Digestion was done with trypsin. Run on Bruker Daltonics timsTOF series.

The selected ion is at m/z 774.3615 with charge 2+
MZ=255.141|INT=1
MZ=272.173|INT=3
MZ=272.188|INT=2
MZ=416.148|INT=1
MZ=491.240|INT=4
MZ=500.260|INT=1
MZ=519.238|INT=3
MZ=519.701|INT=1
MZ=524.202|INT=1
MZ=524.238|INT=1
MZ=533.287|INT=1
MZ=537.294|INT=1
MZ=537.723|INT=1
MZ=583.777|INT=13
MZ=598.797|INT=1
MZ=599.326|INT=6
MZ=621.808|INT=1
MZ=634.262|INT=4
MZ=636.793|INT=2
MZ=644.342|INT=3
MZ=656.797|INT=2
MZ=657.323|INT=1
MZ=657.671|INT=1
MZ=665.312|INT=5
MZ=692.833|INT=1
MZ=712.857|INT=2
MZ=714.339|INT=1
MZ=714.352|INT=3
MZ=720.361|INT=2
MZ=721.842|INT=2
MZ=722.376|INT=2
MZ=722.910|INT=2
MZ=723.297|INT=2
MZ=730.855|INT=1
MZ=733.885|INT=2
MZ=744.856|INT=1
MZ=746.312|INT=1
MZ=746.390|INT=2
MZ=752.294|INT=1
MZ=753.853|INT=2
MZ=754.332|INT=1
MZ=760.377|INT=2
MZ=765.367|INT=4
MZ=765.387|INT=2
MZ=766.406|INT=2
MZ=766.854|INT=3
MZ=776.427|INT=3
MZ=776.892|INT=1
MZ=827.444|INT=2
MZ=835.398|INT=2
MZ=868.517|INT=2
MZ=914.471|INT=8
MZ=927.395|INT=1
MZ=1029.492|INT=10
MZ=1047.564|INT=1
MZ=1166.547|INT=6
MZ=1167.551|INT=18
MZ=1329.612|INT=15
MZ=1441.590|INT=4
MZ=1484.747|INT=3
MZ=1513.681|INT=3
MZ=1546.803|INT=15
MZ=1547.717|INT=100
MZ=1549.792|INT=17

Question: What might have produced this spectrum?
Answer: AFYHDSLDVNNPR [99%]

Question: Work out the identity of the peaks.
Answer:
- 1547.717: prec
- 1329.612: y(11)
- 583.777: y(10)²⁺
- 1029.492: y(9)
- 914.471: y(8)
- 599.326: y(5)
- 1166.547: y(10)
- 665.312: y(11)²⁺
- 491.240: a(4)
- 634.262: b(5)
- 765.367: prec-H2O²⁺
- 714.352: y(6)
- 519.238: b(4)
- 272.173: y(2)
- 656.797: y(11)-NH3²⁺
- 827.444: y(7)
- 500.260: y(4)
- 255.141: y(2)-NH3

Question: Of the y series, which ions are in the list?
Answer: y2, y4, y5, y6, y7, y8, y9, y10 and y11.

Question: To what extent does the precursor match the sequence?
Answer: Error -5.2 ppm vs. calculated m/z 774.3655.

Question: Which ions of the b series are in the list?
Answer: b4 and b5.